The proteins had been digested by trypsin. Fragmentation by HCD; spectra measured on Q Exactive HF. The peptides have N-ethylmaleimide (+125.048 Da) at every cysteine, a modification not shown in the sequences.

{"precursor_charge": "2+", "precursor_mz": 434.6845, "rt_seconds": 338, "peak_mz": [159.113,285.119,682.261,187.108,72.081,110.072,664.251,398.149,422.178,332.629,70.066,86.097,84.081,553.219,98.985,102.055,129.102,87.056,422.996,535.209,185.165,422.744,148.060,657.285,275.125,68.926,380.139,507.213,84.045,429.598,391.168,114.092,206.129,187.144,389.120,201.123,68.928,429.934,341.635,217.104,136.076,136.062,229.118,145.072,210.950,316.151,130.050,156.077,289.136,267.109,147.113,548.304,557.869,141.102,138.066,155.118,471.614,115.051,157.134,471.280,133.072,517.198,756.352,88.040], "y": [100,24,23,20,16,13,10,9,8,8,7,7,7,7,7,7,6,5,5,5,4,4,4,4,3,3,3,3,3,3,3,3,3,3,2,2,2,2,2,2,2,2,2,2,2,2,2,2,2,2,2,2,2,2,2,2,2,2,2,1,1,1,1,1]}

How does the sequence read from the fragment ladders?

Since the precursor at m/z 434.6845 has charge 2+, its neutral mass is 867.354 Da.

y ladder as read from the C-terminus, with water plus a proton (19.018) as the base:
y1 148.060: +129.042 = E
y2 285.119: +137.059 = H
y3 422.178: +137.059 = H
y4 553.219: +131.041 = M
y5 682.261: +129.042 = E
Last y ion to MH+: 186.10 = possibly S + V

Take a proton (1.007) as the start and read the b series from the N-terminus:
b2 187.108: +186.101 = possibly S + V
b3 316.151: +129.043 = E

That gives [186.101]EMHHE; these steps do not settle the rest.

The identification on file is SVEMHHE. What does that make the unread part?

186.101 = SV (calculated 186.100)
The whole peptide comes to 867.355 Da, against 867.354 measured.

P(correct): 99%
Peak assignments: 148.060 -> y1, 285.119 -> y2, 422.178 -> y3, 553.219 -> y4, 682.261 -> y5, 341.635 -> y5^2, 391.168 -> y6^2, 187.108 -> b2, 316.151 -> b3, 130.050 -> y1-H2O, 267.109 -> y2-H2O, 535.209 -> y4-H2O, 664.251 -> y5-H2O, 332.629 -> y5-H2O^2, 159.113 -> a2, 201.123 -> int. VE-CO, 229.118 -> int. VE, 275.125 -> int. HH, 380.139 -> int. EMH-H2O, 398.149 -> int. EMH, 72.081 -> imm. V, 84.045 -> imm. E-H2O, 102.055 -> imm. E, 110.072 -> imm. H